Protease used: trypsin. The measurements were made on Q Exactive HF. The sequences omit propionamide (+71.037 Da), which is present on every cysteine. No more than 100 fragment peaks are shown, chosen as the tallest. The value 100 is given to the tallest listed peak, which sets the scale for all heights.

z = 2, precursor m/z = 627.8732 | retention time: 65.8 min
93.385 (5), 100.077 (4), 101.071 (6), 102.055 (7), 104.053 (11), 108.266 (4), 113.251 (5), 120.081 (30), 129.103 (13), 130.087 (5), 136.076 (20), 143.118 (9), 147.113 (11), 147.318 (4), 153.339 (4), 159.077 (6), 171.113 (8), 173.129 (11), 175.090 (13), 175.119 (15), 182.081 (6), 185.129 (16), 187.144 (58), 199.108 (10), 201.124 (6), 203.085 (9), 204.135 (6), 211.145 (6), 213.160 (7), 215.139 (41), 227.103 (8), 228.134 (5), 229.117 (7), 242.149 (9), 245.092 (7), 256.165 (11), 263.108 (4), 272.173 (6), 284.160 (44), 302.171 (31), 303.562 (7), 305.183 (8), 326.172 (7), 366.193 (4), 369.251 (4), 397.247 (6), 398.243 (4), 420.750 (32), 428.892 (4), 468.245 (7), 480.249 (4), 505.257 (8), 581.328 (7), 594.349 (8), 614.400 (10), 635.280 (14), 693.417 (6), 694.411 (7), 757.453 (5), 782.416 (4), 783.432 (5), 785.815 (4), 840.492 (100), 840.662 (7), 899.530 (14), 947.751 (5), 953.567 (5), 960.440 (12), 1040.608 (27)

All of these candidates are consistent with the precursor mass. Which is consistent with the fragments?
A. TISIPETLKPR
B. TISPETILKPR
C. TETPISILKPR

Best fit: A
Compare the matched b and y ions: 8 for A, 6 for B and 2 for C.

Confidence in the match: very high, 99%
Ions assigned: y(7)+ = 840.492, a(2)+ = 187.144, b(3)-H2O+ = 284.160, b(2)+ = 215.139, y(7)++ = 420.750, b(3)+ = 302.171, y(9)+ = 1040.608, y(1)+ = 175.119, int IS-CO = 173.129, y(5)+ = 614.400, int PE-CO = 199.108, int PE = 227.103, imm E = 102.055, int IS = 201.124, int IP = 211.145, y(2)+ = 272.173, b(4)-H2O+ = 397.247